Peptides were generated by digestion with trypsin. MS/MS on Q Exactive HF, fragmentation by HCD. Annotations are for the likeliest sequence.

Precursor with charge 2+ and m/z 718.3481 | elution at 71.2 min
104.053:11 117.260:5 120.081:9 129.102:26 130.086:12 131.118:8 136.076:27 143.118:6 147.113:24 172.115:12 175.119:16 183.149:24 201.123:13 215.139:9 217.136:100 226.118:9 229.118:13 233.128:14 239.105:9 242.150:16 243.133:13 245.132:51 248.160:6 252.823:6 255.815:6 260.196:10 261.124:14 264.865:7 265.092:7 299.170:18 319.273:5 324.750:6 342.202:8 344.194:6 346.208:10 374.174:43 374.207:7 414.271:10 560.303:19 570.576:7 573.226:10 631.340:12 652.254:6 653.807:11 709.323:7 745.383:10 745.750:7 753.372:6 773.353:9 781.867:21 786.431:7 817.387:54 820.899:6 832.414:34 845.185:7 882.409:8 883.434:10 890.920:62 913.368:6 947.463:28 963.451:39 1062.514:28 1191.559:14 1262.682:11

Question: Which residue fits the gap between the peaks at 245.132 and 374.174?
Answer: Observed difference: 129.042. Matching residue: glutamate (E). Residue mass: 129.043.

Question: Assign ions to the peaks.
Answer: y1 +K = 147.113, y2 +I = 260.196, y5 +GQD = 560.303, y6 +A = 631.340, y7 +N = 745.383, y8 +S = 832.414, y9 +M = 963.451, y10 +V = 1062.514, y11 +E = 1191.559, b2 +ML = 245.132, b3 +E = 374.174, y1-H2O = 129.102, y1-NH3 = 130.086, a2 = 217.136, LEV internal = 342.202, M immonium = 104.053

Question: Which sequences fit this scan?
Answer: MLEVMSNAGQDIK [0.99]

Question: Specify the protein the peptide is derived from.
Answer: Protein PLASTID TRANSCRIPTIONALLY ACTIVE 14 (PTAC14, Q84JF5, Arabidopsis thaliana), residues 303 to 315; the same sequence is also encoded elsewhere (other genes: 3).

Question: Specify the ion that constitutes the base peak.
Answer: The m/z 217.136 peak is a2, meaning the first 2 residues (ML), charge 1+, minus CO.

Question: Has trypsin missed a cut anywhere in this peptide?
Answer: None.